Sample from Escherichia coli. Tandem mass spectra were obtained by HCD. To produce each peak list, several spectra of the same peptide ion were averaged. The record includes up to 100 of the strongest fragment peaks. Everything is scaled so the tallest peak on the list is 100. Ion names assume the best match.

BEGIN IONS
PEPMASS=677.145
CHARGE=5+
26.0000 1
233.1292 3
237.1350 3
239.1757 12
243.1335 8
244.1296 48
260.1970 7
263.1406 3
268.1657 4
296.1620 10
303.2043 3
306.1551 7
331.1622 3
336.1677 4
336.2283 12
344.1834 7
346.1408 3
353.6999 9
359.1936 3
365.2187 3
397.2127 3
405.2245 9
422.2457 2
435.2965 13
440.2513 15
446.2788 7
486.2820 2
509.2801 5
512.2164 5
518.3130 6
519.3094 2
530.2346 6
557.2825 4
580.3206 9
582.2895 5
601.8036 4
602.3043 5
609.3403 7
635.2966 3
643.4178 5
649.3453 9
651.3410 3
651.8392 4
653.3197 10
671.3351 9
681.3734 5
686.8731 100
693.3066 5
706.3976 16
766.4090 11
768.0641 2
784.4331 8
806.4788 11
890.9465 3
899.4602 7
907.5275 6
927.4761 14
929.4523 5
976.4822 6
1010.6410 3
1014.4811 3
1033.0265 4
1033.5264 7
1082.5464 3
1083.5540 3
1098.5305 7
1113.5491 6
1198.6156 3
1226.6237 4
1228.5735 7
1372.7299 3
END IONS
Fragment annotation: {"260.1970": "y2", "446.2788": "y3", "609.3403": "y4", "706.3976": "y5", "353.6999": "y5^2+", "397.2127": "y6^2+", "1372.7299": "y12", "686.8731": "y12^2+", "976.4822": "y17^2+", "1033.0265": "y18^2+", "1082.5464": "y19^2+", "582.2895": "b5", "653.3197": "b6", "766.4090": "b7", "1226.6237": "y22-17^2+", "336.1677": "b3-18", "306.1551": "int PAH", "405.2245": "int PAHV", "422.2457": "int PRPA", "509.2801": "int PRPAS", "518.3130": "int PAHVI", "580.3206": "int PRPASA", "681.3734": "int PAHVIY", "519.3094": "int PAHVI 13C", "1033.5264": "y18^2+ 13C"}
Best hit: E[Glu->pyro-Glu]NKLDAIM[Oxidation]PAHVIYSDVDPRPASASPYWLK (90%)
Mods: cyclisation to pyroglutamate on E1 and oxidation on M8
Calculated monoisotopic mass: 3380.6863 Da
Intensity explained: 45%
Order not fixed by the main ion series: E1-D5, M8-H11, Y14-D18, P19-A24, L29-K30